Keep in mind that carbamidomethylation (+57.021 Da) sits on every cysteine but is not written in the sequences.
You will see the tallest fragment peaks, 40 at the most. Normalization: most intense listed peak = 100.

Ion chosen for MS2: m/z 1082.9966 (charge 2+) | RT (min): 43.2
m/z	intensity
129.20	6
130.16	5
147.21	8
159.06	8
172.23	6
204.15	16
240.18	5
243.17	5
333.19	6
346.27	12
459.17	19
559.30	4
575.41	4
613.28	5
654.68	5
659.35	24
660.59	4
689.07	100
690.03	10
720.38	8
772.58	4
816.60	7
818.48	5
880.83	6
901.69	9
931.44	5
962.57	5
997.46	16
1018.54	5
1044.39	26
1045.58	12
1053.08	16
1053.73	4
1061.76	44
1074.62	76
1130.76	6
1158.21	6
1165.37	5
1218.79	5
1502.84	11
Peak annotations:
* 147.21 = y1 +K
* 346.27 = y3 +AQ
* 575.41 = y5 +ND
* 1045.58 = y9
* 1502.84 = y14
* 997.46 = y18++
* 172.23 = b1 +(carb)-Q
* 243.17 = b2 +A
* 720.38 = b6
* 129.20 = y1-H2O
* 931.44 = b8-NH3
* 901.69 = b16-H2O++
Candidates, best first:
1. (carb)-QAYEQGVETARENANDAQK, 90%
Chemical formula: C87H137N29O36
Mass error: +0.3 ppm
Matched intensity: 19%
Cleavages seen: 8 of 18
Protein match: Granule-associated protein (gap, A0A1S1P557)
Species: Methylorubrum extorquens

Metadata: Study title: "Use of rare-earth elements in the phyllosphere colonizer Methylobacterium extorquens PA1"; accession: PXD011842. Source organism: Methylorubrum extorquens PA1. The sample: strain: PA1; material: bacterial cells. The proteins were cleaved with trypsin. Mass spectrometer: Orbitrap Fusion. Fragmentation method: HCD. The fragment scans are low resolution (about ±0.5 m/z).